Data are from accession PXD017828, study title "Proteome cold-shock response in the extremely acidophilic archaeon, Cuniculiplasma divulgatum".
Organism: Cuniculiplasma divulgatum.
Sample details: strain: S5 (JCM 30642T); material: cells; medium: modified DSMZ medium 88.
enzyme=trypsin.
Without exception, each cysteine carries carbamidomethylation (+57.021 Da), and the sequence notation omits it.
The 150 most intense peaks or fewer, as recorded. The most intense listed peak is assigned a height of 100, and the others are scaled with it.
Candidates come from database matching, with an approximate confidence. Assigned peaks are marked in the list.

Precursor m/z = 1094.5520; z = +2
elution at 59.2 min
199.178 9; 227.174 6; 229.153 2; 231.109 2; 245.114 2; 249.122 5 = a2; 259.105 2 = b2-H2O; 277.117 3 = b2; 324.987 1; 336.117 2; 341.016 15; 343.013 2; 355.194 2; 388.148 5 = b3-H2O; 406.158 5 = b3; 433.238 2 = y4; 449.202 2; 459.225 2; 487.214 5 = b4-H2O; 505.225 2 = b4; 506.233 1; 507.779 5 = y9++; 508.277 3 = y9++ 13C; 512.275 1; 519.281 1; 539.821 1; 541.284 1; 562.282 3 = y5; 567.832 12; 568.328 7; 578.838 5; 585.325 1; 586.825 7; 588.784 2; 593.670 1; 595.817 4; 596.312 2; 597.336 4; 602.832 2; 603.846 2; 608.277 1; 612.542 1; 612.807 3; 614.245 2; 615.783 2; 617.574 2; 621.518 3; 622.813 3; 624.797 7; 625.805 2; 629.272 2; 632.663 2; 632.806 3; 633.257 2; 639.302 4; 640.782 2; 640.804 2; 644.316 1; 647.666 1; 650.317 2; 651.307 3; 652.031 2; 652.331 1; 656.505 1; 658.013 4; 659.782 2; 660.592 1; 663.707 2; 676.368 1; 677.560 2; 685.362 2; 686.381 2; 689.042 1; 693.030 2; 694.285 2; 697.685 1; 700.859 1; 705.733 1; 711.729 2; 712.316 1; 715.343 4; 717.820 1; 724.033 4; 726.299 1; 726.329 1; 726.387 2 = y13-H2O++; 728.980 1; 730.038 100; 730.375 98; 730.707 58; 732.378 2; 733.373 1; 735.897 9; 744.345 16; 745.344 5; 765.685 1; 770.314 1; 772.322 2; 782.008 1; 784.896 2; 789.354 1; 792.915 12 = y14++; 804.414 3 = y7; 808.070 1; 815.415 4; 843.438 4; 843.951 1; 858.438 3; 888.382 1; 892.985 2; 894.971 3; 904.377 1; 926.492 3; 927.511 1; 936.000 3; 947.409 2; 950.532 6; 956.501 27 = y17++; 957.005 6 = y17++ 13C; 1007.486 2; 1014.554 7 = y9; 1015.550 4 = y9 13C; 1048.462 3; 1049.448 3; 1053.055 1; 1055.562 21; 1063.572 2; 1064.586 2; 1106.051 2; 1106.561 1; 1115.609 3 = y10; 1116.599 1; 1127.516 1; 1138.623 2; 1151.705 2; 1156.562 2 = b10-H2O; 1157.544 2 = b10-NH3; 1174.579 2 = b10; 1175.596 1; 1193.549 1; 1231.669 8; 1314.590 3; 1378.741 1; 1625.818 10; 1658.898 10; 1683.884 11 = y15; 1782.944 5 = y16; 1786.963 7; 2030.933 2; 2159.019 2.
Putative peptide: EFEVVDPEKTPLELEASQK, confident
Modified residues: none
Molecular formula: C97H154N22O35
Matched intensity: 17%
Cleavages seen: 9 of 18
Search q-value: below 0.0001
Species: Cuniculiplasma divulgatum
Precursor neutral mass: 2187.089 Da